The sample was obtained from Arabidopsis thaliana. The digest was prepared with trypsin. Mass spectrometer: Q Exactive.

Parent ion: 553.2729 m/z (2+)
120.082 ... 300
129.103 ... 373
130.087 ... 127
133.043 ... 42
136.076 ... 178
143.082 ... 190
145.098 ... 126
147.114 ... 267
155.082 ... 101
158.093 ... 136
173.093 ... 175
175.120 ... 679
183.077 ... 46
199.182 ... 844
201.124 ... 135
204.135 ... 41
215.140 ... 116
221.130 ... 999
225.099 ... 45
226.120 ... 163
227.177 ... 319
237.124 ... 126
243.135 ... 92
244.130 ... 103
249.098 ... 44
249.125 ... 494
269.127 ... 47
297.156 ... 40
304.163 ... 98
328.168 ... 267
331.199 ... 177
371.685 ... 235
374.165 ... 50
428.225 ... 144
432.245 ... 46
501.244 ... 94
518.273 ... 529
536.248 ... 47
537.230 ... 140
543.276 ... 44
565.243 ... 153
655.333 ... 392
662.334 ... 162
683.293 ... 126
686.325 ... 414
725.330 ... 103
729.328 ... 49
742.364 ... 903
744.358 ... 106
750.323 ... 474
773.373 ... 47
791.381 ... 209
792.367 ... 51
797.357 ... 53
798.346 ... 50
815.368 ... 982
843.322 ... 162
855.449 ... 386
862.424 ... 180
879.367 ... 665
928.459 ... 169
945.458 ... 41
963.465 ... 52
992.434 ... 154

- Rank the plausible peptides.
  {"ILEGQNM[Oxidation]ER": "99%"}

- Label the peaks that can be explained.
  175.12 y1; 304.16 y2; 565.24 y4; 750.32 y6; 879.37 y7; 227.18 b2; 158.09 y1-NH3; 501.24 y4-CH4SO; 686.33 y6-CH4SO; 815.37 y7-CH4SO; 928.46 y8-CH4SO; 199.18 a2

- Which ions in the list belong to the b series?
  b2.

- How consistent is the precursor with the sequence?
  The theoretical m/z is 553.2690, which gives an error of +7.1 ppm.